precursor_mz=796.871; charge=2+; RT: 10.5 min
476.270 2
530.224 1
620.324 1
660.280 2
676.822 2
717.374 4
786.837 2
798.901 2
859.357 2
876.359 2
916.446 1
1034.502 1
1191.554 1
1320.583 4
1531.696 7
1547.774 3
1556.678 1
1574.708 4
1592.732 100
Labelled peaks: y4 (476.270), y6 (620.324), y7 (717.374), y11 (1191.554), y12 (1320.583), b5 (660.280), b7 (876.359), prec (1592.732)
Putative peptide: [Carbamidomethyl]-SKEEEDTPGSSLEK (confidence 0.25) / SK[Carbamidomethyl]EEEDTPGSSLEK (confidence 0.10)
These differ only in where the modification sits.

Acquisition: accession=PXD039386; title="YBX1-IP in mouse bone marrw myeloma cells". Sampled organism(s): Mus musculus. Experimental condition: material: bone marrow myeloma cells; treatment: immunoprecipitation with anti-YBX1 antibody; extract: YBX1 immunoprecipitate, in-gel trypsin digest. Protease: trypsin. Spectra were recorded on Q Exactive HF using CID fragmentation.